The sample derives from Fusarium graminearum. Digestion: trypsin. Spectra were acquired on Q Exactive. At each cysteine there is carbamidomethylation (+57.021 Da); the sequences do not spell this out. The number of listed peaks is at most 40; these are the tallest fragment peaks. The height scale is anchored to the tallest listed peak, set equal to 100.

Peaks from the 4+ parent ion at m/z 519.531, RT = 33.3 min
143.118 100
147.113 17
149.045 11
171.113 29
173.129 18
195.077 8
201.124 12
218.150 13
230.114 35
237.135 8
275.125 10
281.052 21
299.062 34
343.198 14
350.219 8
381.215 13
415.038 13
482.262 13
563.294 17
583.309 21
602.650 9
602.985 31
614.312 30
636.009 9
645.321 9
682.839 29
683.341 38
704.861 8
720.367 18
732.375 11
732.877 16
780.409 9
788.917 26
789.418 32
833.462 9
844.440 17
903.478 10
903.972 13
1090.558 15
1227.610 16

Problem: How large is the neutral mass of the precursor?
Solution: 2074.095 Da, where the mass equals 4 times (m/z − 1.00728).

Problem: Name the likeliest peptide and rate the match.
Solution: {"GLVTQLVHHEQIHTTYAK": "confident"}

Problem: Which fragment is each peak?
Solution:
147.113  y1 +K
218.150  y2 +A
381.215  y3 +Y
482.262  y4 +T
583.309  y5 +T
720.367  y6 +H
833.462  y7 +I
1090.558  y9 +EQ
1227.610  y10 +H
614.312  y10^2
682.839  y11^2 +H
732.375  y12^2 +V
788.917  y13^2 +L
903.478  y15^2 +TQ
602.650  y15^3
171.113  b2 +GL
201.124  y2-NH3
780.409  y13-NH3^2
844.440  y14-NH3^2
143.118  a2
230.114  internal-TQ
237.135  internal-VH
275.125  internal-HH
343.198  internal-TQL
350.219  internal-LVH
683.341  y11^2 iso1
732.877  y12^2 iso1
789.418  y13^2 iso1